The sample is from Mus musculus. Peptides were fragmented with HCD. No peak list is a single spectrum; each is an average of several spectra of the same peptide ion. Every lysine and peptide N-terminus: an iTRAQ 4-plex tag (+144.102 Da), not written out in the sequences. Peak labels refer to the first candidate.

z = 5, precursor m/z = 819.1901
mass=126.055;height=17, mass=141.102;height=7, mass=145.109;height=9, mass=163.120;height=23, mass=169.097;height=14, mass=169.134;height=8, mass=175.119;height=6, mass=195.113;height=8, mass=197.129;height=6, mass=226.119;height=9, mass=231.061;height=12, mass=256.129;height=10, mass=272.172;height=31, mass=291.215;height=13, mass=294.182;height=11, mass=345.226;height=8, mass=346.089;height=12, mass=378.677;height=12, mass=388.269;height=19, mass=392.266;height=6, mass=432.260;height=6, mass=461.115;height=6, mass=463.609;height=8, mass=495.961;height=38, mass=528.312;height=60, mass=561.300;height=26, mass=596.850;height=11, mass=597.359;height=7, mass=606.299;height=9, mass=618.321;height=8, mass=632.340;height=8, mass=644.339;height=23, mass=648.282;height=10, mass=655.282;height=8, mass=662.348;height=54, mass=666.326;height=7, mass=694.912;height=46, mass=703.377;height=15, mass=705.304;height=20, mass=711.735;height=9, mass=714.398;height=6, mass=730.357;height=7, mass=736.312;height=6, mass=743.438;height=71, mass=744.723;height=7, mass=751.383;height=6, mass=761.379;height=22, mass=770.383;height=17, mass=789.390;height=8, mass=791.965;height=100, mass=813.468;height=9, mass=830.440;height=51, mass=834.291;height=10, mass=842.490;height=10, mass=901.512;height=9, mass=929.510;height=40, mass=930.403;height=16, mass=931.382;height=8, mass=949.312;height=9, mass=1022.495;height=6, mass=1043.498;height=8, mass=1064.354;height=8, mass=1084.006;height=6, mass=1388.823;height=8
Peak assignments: [(141.102, "int(PA-CO)"), (145.109, "intact tag"), (169.097, "int(PA)"), (169.134, "int(VP-CO)"), (195.113, "int(PP)"), (197.129, "int(VP)"), (231.061, "int(DD)"), (291.215, "y1"), (294.182, "int(VPP)"), (345.226, "b2"), (346.089, "int(DDD)"), (392.266, "y2"), (432.260, "b3"), (461.115, "int(DDDD)"), (463.609, "y11 3+"), (495.961, "y12 3+"), (528.312, "y13 3+"), (561.300, "b4"), (596.850, "y9 2+"), (597.359, "y9 2+ isotope"), (644.339, "b5-H2O"), (662.348, "b5"), (694.912, "y11 2+"), (743.438, "y12 2+"), (791.965, "y13 2+"), (830.440, "b7"), (842.490, "y14 2+"), (901.512, "a8"), (929.510, "b8"), (1388.823, "y11")]
First choice: TVSETPAVPPVS[Phospho]EDEDDDDDATPPPVIAPRPEHTK
Probability: 0.75
Other candidates: TVSETPAVPPVSEDEDDDDDAT[Phospho]PPPVIAPRPEHTK 0.15